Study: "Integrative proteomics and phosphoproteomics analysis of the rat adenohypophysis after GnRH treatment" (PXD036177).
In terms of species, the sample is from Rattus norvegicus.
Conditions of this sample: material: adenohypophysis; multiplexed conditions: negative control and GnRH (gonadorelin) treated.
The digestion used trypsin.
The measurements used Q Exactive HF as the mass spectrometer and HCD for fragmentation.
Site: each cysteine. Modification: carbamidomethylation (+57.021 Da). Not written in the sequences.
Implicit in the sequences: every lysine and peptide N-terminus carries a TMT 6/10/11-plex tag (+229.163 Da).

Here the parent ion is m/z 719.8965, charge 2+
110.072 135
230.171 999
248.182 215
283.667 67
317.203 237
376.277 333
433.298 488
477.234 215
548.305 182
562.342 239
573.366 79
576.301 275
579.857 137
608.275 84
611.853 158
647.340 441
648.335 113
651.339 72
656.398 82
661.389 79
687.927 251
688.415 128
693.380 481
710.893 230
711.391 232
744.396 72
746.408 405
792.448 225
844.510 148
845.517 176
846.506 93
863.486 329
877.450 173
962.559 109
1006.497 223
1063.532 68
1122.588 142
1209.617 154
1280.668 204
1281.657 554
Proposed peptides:
#1 SCVAVMEGK (confidence 99%)
Modified residues: only the fixed ones
Formula: C55[13C]8H109N13[15N]2O18S2
Monoisotopic mass: 1437.7726 Da
Mass error: +4.1 ppm
Matched intensity: 66%
Bond coverage: 8 of 8
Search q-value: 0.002
Protein match: Stress-70 protein, mitochondrial (Hspa9, P48721)
Position in protein: 65-73
Cleavage: one end was not made by the enzyme
Order taken from the database: none
Ion assignments:
110.072 135 ?
230.171 999 whole tag
248.182 215 ?
283.667 67 ?
317.203 237 b_1
376.277 333 y_1
433.298 488 y_2
477.234 215 b_2
548.305 182 a_3
562.342 239 y_3
573.366 79 ?
576.301 275 b_3
579.857 137 ?
608.275 84 ?
611.853 158 ?
647.340 441 b_4
648.335 113 ?
651.339 72 ?
656.398 82 ?
661.389 79 ?
687.927 251 ?
688.415 128 ?
693.380 481 y_4
710.893 230 p-H2O++
711.391 232 p-H2O++ 13C
744.396 72 ?
746.408 405 b_5
792.448 225 y_5
844.510 148 ?
845.517 176 ?
846.506 93 ?
863.486 329 y_6
877.450 173 b_6
962.559 109 y_7
1006.497 223 b_7
1063.532 68 ?
1122.588 142 y_8
1209.617 154 ?
1280.668 204 ?
1281.657 554 ?